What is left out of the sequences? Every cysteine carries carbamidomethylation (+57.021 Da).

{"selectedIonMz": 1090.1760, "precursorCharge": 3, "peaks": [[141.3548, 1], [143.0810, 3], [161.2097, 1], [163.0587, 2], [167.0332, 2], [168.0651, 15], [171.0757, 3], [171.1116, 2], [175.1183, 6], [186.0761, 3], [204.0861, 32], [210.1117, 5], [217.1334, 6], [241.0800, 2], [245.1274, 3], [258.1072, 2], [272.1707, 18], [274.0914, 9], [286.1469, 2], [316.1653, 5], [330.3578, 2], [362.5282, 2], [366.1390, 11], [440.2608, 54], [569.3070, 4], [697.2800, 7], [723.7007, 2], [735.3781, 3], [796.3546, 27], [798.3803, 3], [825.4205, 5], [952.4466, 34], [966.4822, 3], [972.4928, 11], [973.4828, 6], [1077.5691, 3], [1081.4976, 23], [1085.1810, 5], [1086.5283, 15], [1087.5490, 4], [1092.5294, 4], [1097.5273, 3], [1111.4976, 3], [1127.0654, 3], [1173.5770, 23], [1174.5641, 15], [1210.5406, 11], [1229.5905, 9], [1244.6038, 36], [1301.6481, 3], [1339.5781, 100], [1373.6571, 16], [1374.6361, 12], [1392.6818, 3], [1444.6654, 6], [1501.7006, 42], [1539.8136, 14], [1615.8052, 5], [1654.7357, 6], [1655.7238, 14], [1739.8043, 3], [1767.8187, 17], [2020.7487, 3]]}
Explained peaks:
ion	m/z
y1 +R	175.1183
y2 +P	272.1707
y4 +PA	440.2608
y5 +E	569.3070
y7 +QQ	825.4205
y8 +F	972.4928
y9 +N	1086.5283
y10 +S	1173.5770
y11 +A	1244.6038
y12 +E	1373.6571
y13 +A	1444.6654
y14 +G	1501.7006
b6	697.2800
b7 +V	796.3546
b9 +GV	952.4466
b10 +E	1081.4976
b11 +E	1210.5406
b12 +E	1339.5781
b15 +PFA	1654.7357
b16 +L	1767.8187
b3-NH3	366.1390
internal LG	171.1116
internal PF-CO	217.1334
internal PF	245.1274
internal QE	258.1072
internal PFA	316.1653
Likeliest peptide: [-17.0265]-QRDQGEVGVEEEPFALGAEASNFQQEPAPR
How sure: 99%
Could also be: -
Mods: cyclisation to pyroglutamate on the N-terminus | Formula: C140H210N40O51 | Calculated mass: 3267.5069 Da | Bond coverage: 19 of 29 | Protein: Synaptopodin (SYNPO, Q8N3V7) | Measured neutral mass: 3267.506 Da

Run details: The material is from Homo sapiens. Experimental condition: material: kidney glomeruli (laser-microdissected, FFPE biopsy); clinical group: membranous nephropathy. For digestion, trypsin was used. Measured on Q Exactive.